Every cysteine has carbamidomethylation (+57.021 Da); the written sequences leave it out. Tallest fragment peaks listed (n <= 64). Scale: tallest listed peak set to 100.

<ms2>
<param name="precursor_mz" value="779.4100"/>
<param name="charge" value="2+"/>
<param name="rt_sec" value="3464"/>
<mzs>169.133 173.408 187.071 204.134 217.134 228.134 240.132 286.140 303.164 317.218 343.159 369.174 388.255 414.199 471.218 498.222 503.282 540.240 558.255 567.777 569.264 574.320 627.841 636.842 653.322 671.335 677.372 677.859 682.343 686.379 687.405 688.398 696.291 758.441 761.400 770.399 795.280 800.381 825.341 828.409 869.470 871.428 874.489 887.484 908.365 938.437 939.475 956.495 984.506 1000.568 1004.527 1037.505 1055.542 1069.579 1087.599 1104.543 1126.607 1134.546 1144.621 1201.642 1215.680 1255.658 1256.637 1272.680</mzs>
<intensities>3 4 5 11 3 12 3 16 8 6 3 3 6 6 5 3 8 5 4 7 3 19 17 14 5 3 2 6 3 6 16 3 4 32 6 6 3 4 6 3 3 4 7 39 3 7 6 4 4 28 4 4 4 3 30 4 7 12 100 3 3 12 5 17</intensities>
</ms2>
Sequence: ADVQGSLEALADALGK (very strong)
PTMs: none; Elemental formula: C66H112N18O25; Precursor error: +0.5 ppm; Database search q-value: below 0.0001; From protein: Translation initiation factor IF-2 (infB, A0A0D8FYI4); Protein positions: 726-741; Species: Ferrimicrobium acidiphilum
Assigned peaks:
mz,ion
187.071,b2+
204.134,y2+
228.134,int. VQ
286.140,b3+
317.218,y3+
343.159,int. DVQ
388.255,y4+
414.199,b4+
471.218,b5+
503.282,y5+
540.240,b6-H2O+
558.255,b6+
574.320,y6+
627.841,y13-H2O++
636.842,y13++
653.322,b7-H2O+
671.335,b7+
677.372,y14-H2O++
677.859,y14-NH3++
686.379,y14++
687.405,y7+
758.441,y8+
770.399,parent-H2O++
800.381,b8+
869.470,y9-H2O+
887.484,y9+
984.506,b10+
1000.568,y10+
1055.542,b11+
1087.599,y11+
1126.607,y12-H2O+
1144.621,y12+
1255.658,y13-NH3+
1272.680,y13+

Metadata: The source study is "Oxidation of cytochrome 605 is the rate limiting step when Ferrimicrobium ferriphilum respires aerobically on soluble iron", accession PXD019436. In terms of species, the sample is from Ferrimicrobium acidiphilum DSM 19497. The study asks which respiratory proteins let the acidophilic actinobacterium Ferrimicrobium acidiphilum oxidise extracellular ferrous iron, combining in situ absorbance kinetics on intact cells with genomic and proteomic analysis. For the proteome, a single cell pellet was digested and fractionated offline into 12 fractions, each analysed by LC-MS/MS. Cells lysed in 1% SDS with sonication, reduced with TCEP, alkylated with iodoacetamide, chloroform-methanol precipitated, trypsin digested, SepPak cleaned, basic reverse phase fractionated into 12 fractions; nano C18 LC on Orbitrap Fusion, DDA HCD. Experimental condition: strain: DSM 19497; material: cells. Digestion: trypsin. The instrument was Orbitrap Fusion, and the fragmentation method was HCD.